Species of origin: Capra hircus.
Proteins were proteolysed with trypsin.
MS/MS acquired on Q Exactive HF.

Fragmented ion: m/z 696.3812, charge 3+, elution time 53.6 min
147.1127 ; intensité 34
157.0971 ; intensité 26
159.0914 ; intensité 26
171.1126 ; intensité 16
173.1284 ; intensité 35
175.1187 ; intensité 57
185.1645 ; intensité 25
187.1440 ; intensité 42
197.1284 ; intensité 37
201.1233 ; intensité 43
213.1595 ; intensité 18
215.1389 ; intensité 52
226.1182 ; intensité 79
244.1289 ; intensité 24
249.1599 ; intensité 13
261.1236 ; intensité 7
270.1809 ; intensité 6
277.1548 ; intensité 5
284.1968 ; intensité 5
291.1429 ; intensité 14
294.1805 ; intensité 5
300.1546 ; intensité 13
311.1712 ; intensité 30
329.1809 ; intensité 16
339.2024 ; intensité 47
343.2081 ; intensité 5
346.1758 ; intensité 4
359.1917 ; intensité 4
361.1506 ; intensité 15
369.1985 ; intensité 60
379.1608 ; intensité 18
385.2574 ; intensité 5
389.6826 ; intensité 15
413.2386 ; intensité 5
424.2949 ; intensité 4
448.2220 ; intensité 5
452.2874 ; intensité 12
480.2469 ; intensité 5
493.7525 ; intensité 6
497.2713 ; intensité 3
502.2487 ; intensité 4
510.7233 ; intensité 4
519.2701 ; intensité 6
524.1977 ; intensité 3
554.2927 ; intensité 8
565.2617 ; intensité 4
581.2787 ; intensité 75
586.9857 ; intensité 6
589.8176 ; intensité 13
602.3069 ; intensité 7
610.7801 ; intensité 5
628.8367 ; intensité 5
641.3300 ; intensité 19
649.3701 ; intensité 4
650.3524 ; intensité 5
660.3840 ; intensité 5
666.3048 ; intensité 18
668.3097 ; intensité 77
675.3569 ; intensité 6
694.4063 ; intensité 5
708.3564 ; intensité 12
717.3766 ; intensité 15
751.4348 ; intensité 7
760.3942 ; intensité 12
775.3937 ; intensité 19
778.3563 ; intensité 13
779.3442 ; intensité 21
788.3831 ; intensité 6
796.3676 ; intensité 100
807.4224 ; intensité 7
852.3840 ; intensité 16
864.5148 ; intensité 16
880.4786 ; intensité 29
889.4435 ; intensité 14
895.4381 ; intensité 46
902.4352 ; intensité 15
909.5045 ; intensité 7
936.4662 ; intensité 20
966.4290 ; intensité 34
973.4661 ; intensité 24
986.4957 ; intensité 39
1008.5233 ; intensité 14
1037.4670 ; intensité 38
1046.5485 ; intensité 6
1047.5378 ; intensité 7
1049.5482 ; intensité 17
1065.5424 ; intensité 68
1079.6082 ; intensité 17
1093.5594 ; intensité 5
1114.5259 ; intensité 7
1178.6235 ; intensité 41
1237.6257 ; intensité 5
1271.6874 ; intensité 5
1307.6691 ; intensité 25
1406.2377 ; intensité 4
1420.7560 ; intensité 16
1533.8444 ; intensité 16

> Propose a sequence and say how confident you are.
ITNPQLLELGLVQSPDGHR, probability 99%

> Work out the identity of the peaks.
internal LG at 171.1126, y1+ at 175.1187, internal LV-CO at 185.1645, a2+ at 187.1440, b2-H2O+ at 197.1284, internal LV at 213.1595, b2+ at 215.1389, internal PQ at 226.1182, internal GLV at 270.1809, internal LGL at 284.1968, y5++ at 291.1429, internal ELG at 300.1546, b3-H2O+ at 311.1712, b3+ at 329.1809, internal PQL at 339.2024, y3+ at 369.1985, y7-H2O++ at 389.6826, internal LELG at 413.2386, y8++ at 448.2220, internal PQLL at 452.2874, b5+ at 554.2927, y5+ at 581.2787, y16+++ at 586.9857, y11++ at 589.8176, b6-H2O+ at 649.3701, b6-NH3+ at 650.3524, y6+ at 668.3097, y7-H2O+ at 778.3563, y7-NH3+ at 779.3442, y7+ at 796.3676, y8+ at 895.4381, b8+ at 909.5045, y9+ at 1008.5233, y10-H2O+ at 1047.5378, y10+ at 1065.5424, b10+ at 1079.6082, y11+ at 1178.6235, y12+ at 1307.6691, y13+ at 1420.7560, y14+ at 1533.8444